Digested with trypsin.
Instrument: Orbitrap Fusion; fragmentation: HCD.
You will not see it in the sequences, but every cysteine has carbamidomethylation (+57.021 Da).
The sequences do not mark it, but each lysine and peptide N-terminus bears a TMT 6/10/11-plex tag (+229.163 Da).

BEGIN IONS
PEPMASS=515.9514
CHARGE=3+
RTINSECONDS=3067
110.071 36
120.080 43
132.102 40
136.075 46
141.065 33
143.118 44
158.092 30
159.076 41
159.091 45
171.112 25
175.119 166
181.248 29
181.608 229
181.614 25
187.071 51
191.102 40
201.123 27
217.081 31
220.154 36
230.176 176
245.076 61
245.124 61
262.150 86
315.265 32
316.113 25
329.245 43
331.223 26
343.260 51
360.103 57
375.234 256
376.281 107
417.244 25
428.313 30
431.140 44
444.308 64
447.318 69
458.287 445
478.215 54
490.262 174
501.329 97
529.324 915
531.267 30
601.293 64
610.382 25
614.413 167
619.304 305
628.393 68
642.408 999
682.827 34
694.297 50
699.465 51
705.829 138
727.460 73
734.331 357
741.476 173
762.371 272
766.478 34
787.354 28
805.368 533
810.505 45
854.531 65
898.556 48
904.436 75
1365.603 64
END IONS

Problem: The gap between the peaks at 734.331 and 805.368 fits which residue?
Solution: The difference is 71.037, which corresponds to alanine (A), residue mass 71.037.

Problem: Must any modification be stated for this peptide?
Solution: The answer is no.

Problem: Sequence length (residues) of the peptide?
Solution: Its length is 12 residues.

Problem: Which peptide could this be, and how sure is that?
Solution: LDALVADEDLSR
P(correct): 99%

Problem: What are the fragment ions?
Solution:
* 175.12 = y1
* 262.15 = y2
* 375.23 = y3
* 490.26 = y4
* 619.30 = y5
* 734.33 = y6
* 805.37 = y7
* 904.44 = y8
* 642.41 = b4
* 741.48 = b5
* 158.09 = y1-NH3
* 245.12 = y2-NH3
* 601.29 = y5-H2O
* 787.35 = y7-H2O
* 143.12 = VA-CO internal
* 159.08 = DA-CO internal
* 171.11 = VA internal
* 187.07 = DA internal
* 201.12 = LS internal
* 217.08 = DE-CO internal
* 245.08 = DE internal
* 316.11 = ADE internal
* 360.10 = DED internal
* 431.14 = ADED internal